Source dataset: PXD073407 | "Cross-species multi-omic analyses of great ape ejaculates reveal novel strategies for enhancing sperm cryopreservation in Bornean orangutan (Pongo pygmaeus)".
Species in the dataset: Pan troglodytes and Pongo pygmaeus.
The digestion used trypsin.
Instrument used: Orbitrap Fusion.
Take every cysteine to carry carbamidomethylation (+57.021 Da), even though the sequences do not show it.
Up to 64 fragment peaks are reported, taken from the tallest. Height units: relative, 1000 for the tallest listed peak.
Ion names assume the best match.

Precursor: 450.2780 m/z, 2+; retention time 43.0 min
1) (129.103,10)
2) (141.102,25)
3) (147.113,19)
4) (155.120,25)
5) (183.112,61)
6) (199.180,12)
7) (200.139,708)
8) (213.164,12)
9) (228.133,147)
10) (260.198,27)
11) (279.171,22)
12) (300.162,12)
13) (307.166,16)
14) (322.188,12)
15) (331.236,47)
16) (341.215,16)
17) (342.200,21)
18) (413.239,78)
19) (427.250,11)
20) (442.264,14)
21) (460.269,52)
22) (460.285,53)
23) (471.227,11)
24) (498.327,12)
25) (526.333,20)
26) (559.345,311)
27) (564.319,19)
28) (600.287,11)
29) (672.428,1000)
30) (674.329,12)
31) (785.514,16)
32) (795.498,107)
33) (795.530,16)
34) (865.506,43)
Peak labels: [(129.10, "y1-H2O"), (147.11, "y1"), (200.14, "a2"), (228.13, "b2"), (260.20, "y2"), (331.24, "y3"), (341.22, "b3"), (342.20, "internal IVE"), (413.24, "internal IVEA"), (442.26, "y4-H2O"), (460.27, "y4"), (559.35, "y5"), (672.43, "y6"), (785.51, "y7")]
Rank 1: NIIVEALK, high, 99%
Mods: none; Theoretical neutral mass: 898.5488 Da; Mass error: -8.1 ppm; Matched intensity: 83%; Measured neutral mass: 898.541 Da; Peptide ends: one end was not made by the enzyme; Order not shown by the fragments: none